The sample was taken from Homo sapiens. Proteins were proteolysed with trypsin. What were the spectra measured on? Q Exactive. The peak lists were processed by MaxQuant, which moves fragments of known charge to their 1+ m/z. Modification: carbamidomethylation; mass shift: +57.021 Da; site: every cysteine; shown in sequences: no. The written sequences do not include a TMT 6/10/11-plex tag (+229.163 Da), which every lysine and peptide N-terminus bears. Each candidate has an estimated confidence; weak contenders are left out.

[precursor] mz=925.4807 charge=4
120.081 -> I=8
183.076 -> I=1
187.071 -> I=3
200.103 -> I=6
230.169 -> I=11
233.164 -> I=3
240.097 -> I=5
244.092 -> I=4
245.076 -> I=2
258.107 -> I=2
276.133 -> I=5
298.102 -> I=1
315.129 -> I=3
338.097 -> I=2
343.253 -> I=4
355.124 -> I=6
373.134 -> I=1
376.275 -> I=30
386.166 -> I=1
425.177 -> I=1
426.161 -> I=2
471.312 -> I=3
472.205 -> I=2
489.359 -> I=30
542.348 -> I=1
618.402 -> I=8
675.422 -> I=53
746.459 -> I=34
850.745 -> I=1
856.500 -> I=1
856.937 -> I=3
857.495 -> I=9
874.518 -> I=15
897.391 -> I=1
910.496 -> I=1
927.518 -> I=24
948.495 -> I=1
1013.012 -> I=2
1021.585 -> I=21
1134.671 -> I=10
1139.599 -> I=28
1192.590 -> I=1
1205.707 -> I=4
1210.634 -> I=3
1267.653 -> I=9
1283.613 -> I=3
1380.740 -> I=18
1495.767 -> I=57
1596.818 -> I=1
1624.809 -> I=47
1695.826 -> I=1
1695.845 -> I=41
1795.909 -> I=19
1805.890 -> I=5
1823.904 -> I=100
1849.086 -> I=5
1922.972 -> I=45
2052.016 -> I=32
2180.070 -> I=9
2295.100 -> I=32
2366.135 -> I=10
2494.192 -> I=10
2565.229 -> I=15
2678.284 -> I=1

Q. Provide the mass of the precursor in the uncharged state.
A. Using (m/z − 1.00728) × 4, the mass is 3697.894 Da.

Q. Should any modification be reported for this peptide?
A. No, none to report.

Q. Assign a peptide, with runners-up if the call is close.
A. {"LQANRDPDAGIDEAQVEQDAQALFQAGELK": "99%"}

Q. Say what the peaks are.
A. 120.081 -> immonium F | 187.071 -> int(DA) | 200.103 -> int(QA) | 230.169 -> intact tag | 240.097 -> int(EQ-18) | 244.092 -> int(QD) | 245.076 -> int(DE) | 258.107 -> int(EQ) | 276.133 -> int(FQ) | 315.129 -> int(QDA) | 343.253 -> b_1 | 355.124 -> int(EQD-18) | 373.134 -> int(EQD) | 376.275 -> y_1 | 386.166 -> int(DAQA) | 471.312 -> b_2 | 472.205 -> int(VEQD) | 489.359 -> y_2 | 542.348 -> b_3 | 618.402 -> y_3 | 675.422 -> y_4 | 746.459 -> y_5 | 856.500 -> y_6-18 | 857.495 -> y_6-17 | 874.518 -> y_6 | 910.496 -> b_6-17 | 927.518 -> b_6 | 1021.585 -> y_7 | 1134.671 -> y_8 | 1139.599 -> b_8 | 1205.707 -> y_9 | 1210.634 -> b_9 | 1267.653 -> b_10 | 1380.740 -> b_11 | 1495.767 -> b_12 | 1596.818 -> a_13 | 1624.809 -> b_13 | 1695.845 -> b_14 | 1795.909 -> a_15 | 1805.890 -> b_15-18 | 1823.904 -> b_15 | 1922.972 -> b_16 | 2052.016 -> b_17 | 2180.070 -> b_18 | 2295.100 -> b_19 | 2366.135 -> b_20 | 2494.192 -> b_21 | 2565.229 -> b_22

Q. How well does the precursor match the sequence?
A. Theoretical m/z 925.4811; mass error -0.4 ppm.

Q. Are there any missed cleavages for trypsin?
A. The peptide has 1, after R5.

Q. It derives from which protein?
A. Annexin A5 (ANXA5, P08758), residues 157 to 186.